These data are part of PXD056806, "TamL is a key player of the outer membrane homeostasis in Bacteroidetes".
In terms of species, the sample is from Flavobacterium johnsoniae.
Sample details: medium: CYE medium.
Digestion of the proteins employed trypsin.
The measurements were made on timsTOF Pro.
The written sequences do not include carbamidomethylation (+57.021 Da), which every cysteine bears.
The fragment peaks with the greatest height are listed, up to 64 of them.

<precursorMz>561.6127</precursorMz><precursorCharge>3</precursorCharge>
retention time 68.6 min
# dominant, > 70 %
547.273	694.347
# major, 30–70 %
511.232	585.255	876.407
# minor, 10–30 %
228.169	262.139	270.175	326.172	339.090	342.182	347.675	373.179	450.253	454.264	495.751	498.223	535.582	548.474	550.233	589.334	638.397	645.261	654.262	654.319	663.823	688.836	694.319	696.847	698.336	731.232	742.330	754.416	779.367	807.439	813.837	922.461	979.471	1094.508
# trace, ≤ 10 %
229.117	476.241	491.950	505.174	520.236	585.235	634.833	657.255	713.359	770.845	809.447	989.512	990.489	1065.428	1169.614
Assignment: YKSPIDGDIFGDIDK (prob. 0.99)
Modifications: none
Observed mass: 1681.816 Da
Ion assignments: 262.14 y2+, 326.17 int. PID, 347.68 y6++, 476.24 b4+, 498.22 int. PIDGD, 547.27 y5+, 589.33 b5+, 694.35 y6+, 807.44 y7+, 876.41 b8+, 922.46 y8+, 979.47 y9+, 989.51 b9+, 1094.51 y10+